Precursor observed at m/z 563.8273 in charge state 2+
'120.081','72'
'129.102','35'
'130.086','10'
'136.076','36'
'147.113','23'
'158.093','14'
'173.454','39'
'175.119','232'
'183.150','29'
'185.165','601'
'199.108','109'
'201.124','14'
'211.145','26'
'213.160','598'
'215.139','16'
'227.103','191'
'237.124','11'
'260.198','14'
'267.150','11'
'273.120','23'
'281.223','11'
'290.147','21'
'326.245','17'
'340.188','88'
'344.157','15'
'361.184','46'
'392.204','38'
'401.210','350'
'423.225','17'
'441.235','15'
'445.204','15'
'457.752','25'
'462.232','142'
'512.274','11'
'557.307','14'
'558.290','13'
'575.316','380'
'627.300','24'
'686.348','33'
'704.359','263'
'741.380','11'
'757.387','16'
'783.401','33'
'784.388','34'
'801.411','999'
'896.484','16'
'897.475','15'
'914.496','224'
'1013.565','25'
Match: LVLPELTADR - confident
Calculated mass: 1125.6394 Da; Precursor error: +0.6 ppm; Explained intensity: 94%; Cleavages seen: 9 of 9; From protein: Ribosome-recycling factor (frr, Q8R5Z9); Observed mass: 1125.640 Da; Order not shown by the fragments: none
Peak annotations:
  158.093 y1-NH3
  175.119 y1
  183.150 int(LP-CO)
  185.165 a2
  199.108 int(PE-CO)
  211.145 int(LP)
  213.160 b2
  215.139 int(LT)
  227.103 int(PE)
  273.120 y2-NH3
  290.147 y2
  326.245 b3
  340.188 int(LPE)
  344.157 y3-NH3
  361.184 y3
  392.204 y7-H2O(2+)
  401.210 y7(2+)
  441.235 int(PELT)
  445.204 y4-NH3
  457.752 y8(2+)
  462.232 y4
  512.274 int(PELTA)
  557.307 y5-H2O
  558.290 y5-NH3
  575.316 y5
  627.300 int(PELTAD)
  686.348 y6-H2O
  704.359 y6
  783.401 y7-H2O
  784.388 y7-NH3
  801.411 y7
  896.484 y8-H2O
  897.475 y8-NH3
  914.496 y8
  1013.565 y9

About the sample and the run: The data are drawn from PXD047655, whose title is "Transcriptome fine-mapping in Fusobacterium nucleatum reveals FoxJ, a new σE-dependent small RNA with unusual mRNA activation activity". Taxonomy: Fusobacterium nucleatum subsp. nucleatum ATCC 23726. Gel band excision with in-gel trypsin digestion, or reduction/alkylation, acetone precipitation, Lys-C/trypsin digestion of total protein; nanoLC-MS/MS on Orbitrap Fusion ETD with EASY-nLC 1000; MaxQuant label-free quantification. Recorded for this sample: strain: ATCC 23726; material: cells; genome: NZ_CP028109.1. The proteins had been digested by trypsin. MS/MS on Orbitrap Fusion, fragmentation by HCD.